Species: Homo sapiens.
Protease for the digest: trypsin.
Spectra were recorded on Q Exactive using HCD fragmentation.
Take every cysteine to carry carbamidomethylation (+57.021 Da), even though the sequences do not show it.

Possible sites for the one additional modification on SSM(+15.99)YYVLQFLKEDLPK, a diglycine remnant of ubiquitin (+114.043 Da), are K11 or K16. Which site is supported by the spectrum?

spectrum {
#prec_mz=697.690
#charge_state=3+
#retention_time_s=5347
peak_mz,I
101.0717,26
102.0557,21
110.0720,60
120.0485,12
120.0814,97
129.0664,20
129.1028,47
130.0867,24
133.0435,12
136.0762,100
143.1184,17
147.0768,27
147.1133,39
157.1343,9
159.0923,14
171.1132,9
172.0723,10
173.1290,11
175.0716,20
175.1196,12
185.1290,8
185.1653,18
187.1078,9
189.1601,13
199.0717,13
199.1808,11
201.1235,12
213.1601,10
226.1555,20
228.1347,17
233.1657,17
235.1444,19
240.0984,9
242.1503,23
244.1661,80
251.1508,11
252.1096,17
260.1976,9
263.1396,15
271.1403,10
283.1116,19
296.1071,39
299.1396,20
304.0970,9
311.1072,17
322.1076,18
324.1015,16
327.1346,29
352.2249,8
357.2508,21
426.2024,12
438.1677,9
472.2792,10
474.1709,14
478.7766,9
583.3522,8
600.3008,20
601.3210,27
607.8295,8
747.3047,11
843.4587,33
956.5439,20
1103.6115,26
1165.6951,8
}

The modification must be on K11, not on K16, to fit y1 at 147.1133, y2 at 244.1661 and y5 at 601.3210. Modified at K11: SSM(+15.99)YYVLQFLK(+114.04)EDLPK.

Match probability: 99%
Interpreted peaks: 101.0717 Imm-Q; 102.0557 Imm-E; 120.0814 Imm-F; 129.1028 y1-18; 130.0867 y1-17; 136.0762 Imm-Y; 147.0768 a2; 147.1133 y1; 175.0716 b2; 185.1653 int VL-28; 213.1601 int VL; 226.1555 y2-18; 235.1444 int YV-28; 242.1503 int LQ; 244.1661 y2; 263.1396 int YV; 283.1116 int M(+15.99)Y-28; 299.1396 int YY-28; 304.0970 b3-18; 311.1072 int M(+15.99)Y; 322.1076 b3; 327.1346 int YY; 357.2508 y3; 426.2024 int YYV; 472.2792 y4; 474.1709 int M(+15.99)YY; 478.7766 y7^2; 600.3008 int LK(+114.04)ED; 601.3210 y5; 607.8295 y9-17^2; 747.3047 b6; 843.4587 y6; 956.5439 y7; 1103.6115 y8